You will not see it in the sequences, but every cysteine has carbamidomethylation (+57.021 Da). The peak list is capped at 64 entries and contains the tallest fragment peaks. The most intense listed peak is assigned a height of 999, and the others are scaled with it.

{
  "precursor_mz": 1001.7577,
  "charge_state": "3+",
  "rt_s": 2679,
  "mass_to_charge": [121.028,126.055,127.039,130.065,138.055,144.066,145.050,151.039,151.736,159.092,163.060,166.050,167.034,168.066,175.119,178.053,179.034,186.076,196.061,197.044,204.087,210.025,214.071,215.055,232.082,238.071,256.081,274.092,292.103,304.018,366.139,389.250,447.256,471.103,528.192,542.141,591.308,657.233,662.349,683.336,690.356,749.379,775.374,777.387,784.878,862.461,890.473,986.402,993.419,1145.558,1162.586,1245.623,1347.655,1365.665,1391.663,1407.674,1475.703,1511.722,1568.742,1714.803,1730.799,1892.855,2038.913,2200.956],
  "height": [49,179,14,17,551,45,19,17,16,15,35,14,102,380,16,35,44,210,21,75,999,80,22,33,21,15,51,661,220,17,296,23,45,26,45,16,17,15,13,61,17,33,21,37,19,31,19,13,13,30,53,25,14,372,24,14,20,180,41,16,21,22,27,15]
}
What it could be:
* WNLSASDITR with an N-glycan of about 1841 Da, composition not settled [highly likely]
Peak identities: 138.055: ox HexNAc fragment, 144.066: ox HexNAc fragment, 159.092: imm. W, 168.066: ox HexNAc-2H2O, 175.119: y1, 186.076: ox HexNAc-H2O, 204.087: ox HexNAc, 274.092: ox NeuAc-H2O, 292.103: ox NeuAc, 366.139: ox HexHexNAc, 389.250: y3, 528.192: ox Hex2HexNAc, 591.308: y5, 657.233: ox HexHexNAcNeuAc, 662.349: y6, 683.336: Y1^2, 749.379: y7, 784.878: Y2^2, 862.461: y8, 1162.586: Y0, 1365.665: Y1, 1511.722: Y1+Fuc, 1568.742: Y2, 1714.803: Y2+Fuc, 1730.799: Y3, 1892.855: Y4

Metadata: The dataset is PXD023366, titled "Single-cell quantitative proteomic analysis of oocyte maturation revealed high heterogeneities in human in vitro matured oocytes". The sample analysed here came from Homo sapiens. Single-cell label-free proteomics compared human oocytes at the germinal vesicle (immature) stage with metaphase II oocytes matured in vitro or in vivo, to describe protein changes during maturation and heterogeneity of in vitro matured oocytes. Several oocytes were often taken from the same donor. Experimental condition: material: oocyte (single cell); time: metaphase II; treatment: in vitro maturation. Digestion enzyme: trypsin. Note that the data were acquired on Q Exactive HF with HCD fragmentation.